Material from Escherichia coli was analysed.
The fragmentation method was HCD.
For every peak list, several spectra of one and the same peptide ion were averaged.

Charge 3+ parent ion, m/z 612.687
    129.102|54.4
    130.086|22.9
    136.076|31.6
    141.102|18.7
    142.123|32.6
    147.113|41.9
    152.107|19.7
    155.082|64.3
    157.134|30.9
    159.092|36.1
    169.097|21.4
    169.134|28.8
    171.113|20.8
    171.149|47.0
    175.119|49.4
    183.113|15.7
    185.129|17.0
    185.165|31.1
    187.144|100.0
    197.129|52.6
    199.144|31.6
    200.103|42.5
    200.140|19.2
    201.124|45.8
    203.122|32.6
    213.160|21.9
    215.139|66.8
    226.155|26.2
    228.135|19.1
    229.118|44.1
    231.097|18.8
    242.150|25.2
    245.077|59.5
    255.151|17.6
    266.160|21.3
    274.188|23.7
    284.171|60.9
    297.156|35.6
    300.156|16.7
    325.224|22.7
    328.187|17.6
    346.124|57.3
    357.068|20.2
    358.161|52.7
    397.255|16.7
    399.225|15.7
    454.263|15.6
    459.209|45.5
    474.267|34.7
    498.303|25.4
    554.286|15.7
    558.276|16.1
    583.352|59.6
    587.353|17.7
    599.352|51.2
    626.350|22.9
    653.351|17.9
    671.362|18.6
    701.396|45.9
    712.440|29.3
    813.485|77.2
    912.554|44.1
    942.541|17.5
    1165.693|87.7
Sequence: LTEDLVPGVVTLTTLHK (0.99)
Chemical formula: C83H142N20O26
Monoisotopic mass: 1835.0404 Da
Matched intensity: 48%
Protein: Flagellar biosynthesis protein FlhA (flhA, P76298)
Organism: Escherichia coli
Residues whose order the peaks leave open: L1-T2, E3-D4, L5-V6, P7-V9
Fragment annotation: y1 = 147.113; y2 = 284.171; y3 = 397.255; y4 = 498.303; y5 = 599.352; y6 = 712.440; y7 = 813.485; y8 = 912.554; y11 = 1165.693; y11^2+ = 583.352; b2 = 215.139; b4 = 459.209; b6 = 671.362; y1-H2O = 129.102; y1-NH3 = 130.086; y2-H2O = 266.160; b2-H2O = 197.129; b5-H2O = 554.286; b6-H2O = 653.351; a2 = 187.144; internal DLV = 328.187; internal TED = 346.124; internal EDL = 358.161; internal PGVVT = 454.263